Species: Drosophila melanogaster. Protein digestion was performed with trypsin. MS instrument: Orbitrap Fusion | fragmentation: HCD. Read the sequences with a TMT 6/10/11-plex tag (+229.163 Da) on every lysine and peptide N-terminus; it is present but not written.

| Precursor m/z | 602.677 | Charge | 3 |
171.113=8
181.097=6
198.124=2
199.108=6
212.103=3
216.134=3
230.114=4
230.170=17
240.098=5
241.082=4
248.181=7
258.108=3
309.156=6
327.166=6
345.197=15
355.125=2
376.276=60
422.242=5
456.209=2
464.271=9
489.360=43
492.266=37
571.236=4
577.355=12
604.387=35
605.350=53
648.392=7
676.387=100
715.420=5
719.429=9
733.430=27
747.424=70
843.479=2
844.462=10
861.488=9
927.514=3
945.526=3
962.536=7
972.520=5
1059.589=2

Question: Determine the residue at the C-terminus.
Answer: Lysine, K.

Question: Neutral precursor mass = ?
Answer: Neutral mass: 1805.009 Da; formula: (m/z − 1.00728) × 3.

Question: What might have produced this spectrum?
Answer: DFIAAPTQEDIK
Conf.: fairly confident

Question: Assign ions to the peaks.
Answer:
- 376.276: y1
- 489.360: y2
- 604.387: y3
- 733.430: y4
- 861.488: y5
- 962.536: y6
- 1059.589: y7
- 345.197: b1
- 492.266: b2
- 605.350: b3
- 676.387: b4
- 747.424: b5
- 945.526: b7
- 715.420: y4-H2O
- 843.479: y5-H2O
- 422.242: y5-H2O++
- 927.514: b7-H2O
- 464.271: a2
- 577.355: a3
- 648.392: a4
- 719.429: a5
- 171.113: internal PT-CO
- 181.097: internal PT-H2O
- 199.108: internal PT
- 212.103: internal TQ-H2O
- 230.114: internal TQ
- 240.098: internal QE-H2O
- 258.108: internal QE
- 309.156: internal PTQ-H2O
- 327.166: internal PTQ
- 456.209: internal PTQE
- 571.236: internal PTQED
- 230.170: cleaved tag

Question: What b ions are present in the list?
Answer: b1, b2, b3, b4, b5 and b7.

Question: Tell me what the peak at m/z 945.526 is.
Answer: Ion b7 is the peak at m/z 945.526: the first 7 residues (DFIAAPT), charge 1+.

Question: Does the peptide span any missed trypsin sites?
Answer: Missed cleavages: none.